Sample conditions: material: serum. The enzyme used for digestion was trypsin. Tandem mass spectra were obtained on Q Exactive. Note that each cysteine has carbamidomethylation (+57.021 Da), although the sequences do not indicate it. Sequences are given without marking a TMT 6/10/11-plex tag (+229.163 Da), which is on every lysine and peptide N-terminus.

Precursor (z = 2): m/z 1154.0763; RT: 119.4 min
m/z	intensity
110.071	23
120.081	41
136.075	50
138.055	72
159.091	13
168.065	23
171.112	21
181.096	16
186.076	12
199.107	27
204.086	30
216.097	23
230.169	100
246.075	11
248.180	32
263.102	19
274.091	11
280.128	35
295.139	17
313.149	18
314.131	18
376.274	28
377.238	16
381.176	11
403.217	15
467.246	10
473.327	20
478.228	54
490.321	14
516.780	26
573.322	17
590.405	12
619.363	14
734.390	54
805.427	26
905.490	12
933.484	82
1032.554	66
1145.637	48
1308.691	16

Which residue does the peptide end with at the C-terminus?
It is phenylalanine (F).

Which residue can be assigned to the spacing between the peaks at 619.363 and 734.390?
The interval measures 115.027 and matches aspartate (D), residue mass 115.027.

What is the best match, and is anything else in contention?
* FIEDAQVLYSSEAFPTNF: secure

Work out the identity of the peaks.
m/z 230.17: tag ion
m/z 933.48: b6
m/z 1032.55: b7
m/z 478.23: y4
m/z 734.39: b4
m/z 136.08: immonium Y
m/z 1145.64: b8
m/z 120.08: immonium F
m/z 280.13: y2
m/z 199.11: internal PT
m/z 805.43: b5
m/z 216.10: internal TN
m/z 171.11: internal PT-CO
m/z 263.10: y2-NH3
m/z 313.15: internal PTN
m/z 295.14: internal PTN-H2O
m/z 1308.69: b9
m/z 377.24: b1
m/z 181.10: internal PT-H2O
m/z 619.36: b3
m/z 490.32: b2
m/z 905.49: a6
m/z 381.18: y3

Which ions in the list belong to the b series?
b1, b2, b3, b4, b5, b6, b7, b8 and b9.

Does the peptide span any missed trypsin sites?
No.

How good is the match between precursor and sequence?
With a calculated m/z of 1154.0728, the error comes to +3.1 ppm.